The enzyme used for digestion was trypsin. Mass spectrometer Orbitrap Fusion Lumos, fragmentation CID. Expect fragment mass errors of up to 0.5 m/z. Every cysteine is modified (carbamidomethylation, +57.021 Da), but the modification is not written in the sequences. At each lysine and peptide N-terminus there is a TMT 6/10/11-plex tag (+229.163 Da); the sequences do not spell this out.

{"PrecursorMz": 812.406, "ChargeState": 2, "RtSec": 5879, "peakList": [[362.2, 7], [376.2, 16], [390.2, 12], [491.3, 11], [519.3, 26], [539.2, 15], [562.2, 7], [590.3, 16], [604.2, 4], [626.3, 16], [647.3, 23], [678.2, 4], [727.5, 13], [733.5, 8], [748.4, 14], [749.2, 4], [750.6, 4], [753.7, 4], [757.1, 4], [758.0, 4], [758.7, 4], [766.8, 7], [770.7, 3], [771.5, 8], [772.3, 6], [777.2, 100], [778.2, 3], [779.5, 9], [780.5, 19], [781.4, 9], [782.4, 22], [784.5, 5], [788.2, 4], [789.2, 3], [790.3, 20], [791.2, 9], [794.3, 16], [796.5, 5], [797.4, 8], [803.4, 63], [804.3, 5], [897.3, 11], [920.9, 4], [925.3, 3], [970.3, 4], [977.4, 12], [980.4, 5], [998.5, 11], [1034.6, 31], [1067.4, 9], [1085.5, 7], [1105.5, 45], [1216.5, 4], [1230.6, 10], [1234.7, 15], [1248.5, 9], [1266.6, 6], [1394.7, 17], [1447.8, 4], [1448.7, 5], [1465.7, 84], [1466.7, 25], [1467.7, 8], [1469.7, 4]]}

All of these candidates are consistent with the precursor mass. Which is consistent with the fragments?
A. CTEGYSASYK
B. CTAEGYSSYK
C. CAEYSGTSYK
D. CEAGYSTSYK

D, namely CEAGYSTSYK. The counts of b and y ions that match are 10 for A, 11 for B, 14 for C and 16 for D.

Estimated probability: 99%
Peak assignments: y1 376.2, y2 539.2, y3 626.3, y4 727.5, y6 977.4, y7 1034.6, y8 1105.5, y9 1234.7, b1 390.2, b2 519.3, b3 590.3, b4 647.3, b6 897.3, b7 998.5, b8 1085.5, b9 1248.5, y5-H2O 796.5, y5-NH3 797.4, y9-H2O 1216.5, b7-H2O 980.4, b8-H2O 1067.4, b9-H2O 1230.6, a1 362.2, a2 491.3, a3 562.2, a5 782.4, p-H2O²⁺ 803.4